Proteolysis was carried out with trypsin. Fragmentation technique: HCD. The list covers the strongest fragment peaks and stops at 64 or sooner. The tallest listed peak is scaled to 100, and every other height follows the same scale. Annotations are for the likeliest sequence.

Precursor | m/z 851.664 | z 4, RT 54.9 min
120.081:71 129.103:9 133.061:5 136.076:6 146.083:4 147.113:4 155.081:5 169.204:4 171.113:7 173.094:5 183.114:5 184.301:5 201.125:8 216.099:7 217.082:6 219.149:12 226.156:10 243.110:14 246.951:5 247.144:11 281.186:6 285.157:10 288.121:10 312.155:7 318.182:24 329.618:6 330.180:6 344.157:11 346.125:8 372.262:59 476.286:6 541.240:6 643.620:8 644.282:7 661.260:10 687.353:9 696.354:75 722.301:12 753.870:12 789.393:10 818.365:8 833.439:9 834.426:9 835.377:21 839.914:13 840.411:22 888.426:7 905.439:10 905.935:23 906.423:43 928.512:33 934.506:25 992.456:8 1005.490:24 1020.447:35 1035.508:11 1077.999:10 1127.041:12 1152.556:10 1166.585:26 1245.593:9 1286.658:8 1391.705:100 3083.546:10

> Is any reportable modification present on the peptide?
None to report.

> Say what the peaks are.
120.08 is imm(F), 129.10 is y1-H2O+, 136.08 is imm(Y), 147.11 is y1+, 155.08 is internal PG, 171.11 is internal VA, 173.09 is internal TA, 183.11 is b2-H2O+, 201.13 is b2+, 216.10 is internal TN, 217.08 is internal SE, 219.15 is internal VF-CO, 226.16 is internal PK, 243.11 is internal NQ, 247.14 is internal VF, 285.16 is internal NVA, 288.12 is internal TAD, 312.16 is b3-H2O+, 318.18 is internal AVF, 344.16 is internal TNQ, 346.13 is internal SEE, 372.26 is y3+, 687.35 is y13-H2O++, 696.35 is y13++, 753.87 is y14++, 789.39 is y15++, 818.37 is b7-NH3+, 833.44 is y7+, 835.38 is b7+, 839.91 is y16++, 840.41 is y16++ 13C, 888.43 is b8-H2O+, 905.44 is y17++, 906.42 is b8+, 934.51 is y8+, 1005.49 is b9+, 1152.56 is b10+, 1166.59 is y10+, 1391.71 is y13+

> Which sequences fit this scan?
ISEEYNVAVFVTNQMTADPGATMTFQADPKK - confident, 99%

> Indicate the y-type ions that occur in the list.
y1, y3, y7, y8, y10, y13, y14, y15, y16 and y17.

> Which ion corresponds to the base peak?
The ion observed at m/z 1391.705 is y13+. It represents the last 13 residues (PGATMTFQADPKK), charge 1+.

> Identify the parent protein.
Meiotic recombination protein DMC1/LIM15 homolog (DMC1, Q14565), residues 256 to 286.